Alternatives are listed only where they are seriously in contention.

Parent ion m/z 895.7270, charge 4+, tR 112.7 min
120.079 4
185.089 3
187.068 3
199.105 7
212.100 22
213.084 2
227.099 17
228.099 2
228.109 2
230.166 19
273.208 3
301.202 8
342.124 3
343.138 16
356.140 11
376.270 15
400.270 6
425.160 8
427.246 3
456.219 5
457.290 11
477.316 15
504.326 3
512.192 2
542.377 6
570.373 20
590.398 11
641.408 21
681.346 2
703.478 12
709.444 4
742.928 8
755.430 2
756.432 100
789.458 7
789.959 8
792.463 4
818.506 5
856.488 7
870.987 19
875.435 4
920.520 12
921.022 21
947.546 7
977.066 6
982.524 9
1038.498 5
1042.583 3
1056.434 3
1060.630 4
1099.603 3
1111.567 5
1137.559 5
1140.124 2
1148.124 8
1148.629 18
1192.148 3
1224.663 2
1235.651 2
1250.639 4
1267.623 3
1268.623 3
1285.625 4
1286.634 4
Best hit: (tmt)-AVGIADPEESSPNMIVYC(cam)K(tmt)IEDIITK(tmt), 99%
Modifications: a TMT 6/10/11-plex tag on the N-terminus, carbamidomethylation on C18, a TMT 6/10/11-plex tag on K19 and a TMT 6/10/11-plex tag on K26 | Formula: C150[13C]12H266N33[15N]3O49S2 | Precursor mass error: -11.0 ppm | Matched intensity: 87% | Bond coverage: 23 of 25 | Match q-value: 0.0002 | Protein: Regulator of G-protein signaling 6 (Rgs6, Q9Z2H2) | Taxon: Mus musculus | Neutral mass: 3578.879 Da | Residues the ladder does not order: P7-E8
Interpreted peaks: 185.089 int. SP, 187.068 int. AD, 199.105 int. PE-CO, 212.100 int. PN, 213.084 int. DP, 227.099 int. PE, 230.166 cleaved tag, 273.208 a1, 301.202 b1, 342.124 int. DPE, 343.138 int. PNM, 356.140 int. PEE, 376.270 y1, 400.270 b2, 456.219 int. PNMI, 457.290 b3, 477.316 y2, 542.377 a4, 570.373 b4, 590.398 y3, 641.408 b5, 681.346 int. YC(cam)K(tmt), 703.478 y4, 709.444 y8²⁺, 756.432 b6, 789.458 y9²⁺, 789.959 y9²⁺ M+1, 818.506 y5, 870.987 y10²⁺, 920.520 y11²⁺, 921.022 y11²⁺ M+1, 947.546 y6, 977.066 y12²⁺, 982.524 b8, 1042.583 y13²⁺, 1060.630 y7, 1099.603 y14²⁺, 1111.567 b9, 1148.124 y15²⁺, 1148.629 y15²⁺ M+1, 1267.623 b11-H2O, 1268.623 b11-H2O M+1, 1285.625 b11, 1286.634 b11 M+1

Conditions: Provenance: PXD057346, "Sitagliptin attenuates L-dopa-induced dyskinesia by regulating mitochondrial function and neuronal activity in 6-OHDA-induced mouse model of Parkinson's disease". Sample: Mus musculus. Sample details: run type: fraction series; material: striatum; mixed conditions: vehicle + L-dopa and sitagliptin + L-dopa; fraction: fraction 11. Peptides were generated by digestion with trypsin. How were the spectra acquired? On Orbitrap Exploris 240, using HCD.